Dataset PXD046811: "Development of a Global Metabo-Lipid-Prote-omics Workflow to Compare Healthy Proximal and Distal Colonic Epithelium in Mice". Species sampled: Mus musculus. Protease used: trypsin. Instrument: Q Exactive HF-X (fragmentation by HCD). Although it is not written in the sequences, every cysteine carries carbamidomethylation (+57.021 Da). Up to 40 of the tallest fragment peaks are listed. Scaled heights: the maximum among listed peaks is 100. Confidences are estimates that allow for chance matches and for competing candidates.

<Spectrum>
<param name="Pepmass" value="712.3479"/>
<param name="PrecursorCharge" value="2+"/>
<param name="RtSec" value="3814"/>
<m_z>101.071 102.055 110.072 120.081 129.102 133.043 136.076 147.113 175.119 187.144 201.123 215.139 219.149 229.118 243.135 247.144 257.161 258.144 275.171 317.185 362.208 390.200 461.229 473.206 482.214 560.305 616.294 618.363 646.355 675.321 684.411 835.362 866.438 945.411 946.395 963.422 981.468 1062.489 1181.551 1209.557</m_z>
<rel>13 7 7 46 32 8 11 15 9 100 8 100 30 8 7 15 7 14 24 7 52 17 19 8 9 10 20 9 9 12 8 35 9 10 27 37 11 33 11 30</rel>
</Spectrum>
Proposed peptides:
1) TLFVQCDVADQK [0.99]
PTMs: only the fixed ones | Formula: C61H98N16O21S | Monoisotopic mass: 1422.6813 Da | Precursor mass error: -0.0 ppm | Explained intensity: 80% | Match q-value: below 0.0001 | Neutral mass: 1422.681 Da
Annotation: 101.071 imm(Q), 120.081 imm(F), 129.102 y1-18, 133.043 imm(C(cam)), 147.113 y1, 187.144 a2, 215.139 b2, 219.149 FV-28 internal, 247.144 FV internal, 257.161 y2-18, 258.144 y2-17, 275.171 y2, 362.208 b3, 390.200 y3, 473.206 y8-18(2+), 482.214 y8(2+), 560.305 y5, 835.362 y7, 945.411 y8-18, 946.395 y8-17, 963.422 y8, 1062.489 y9, 1209.557 y10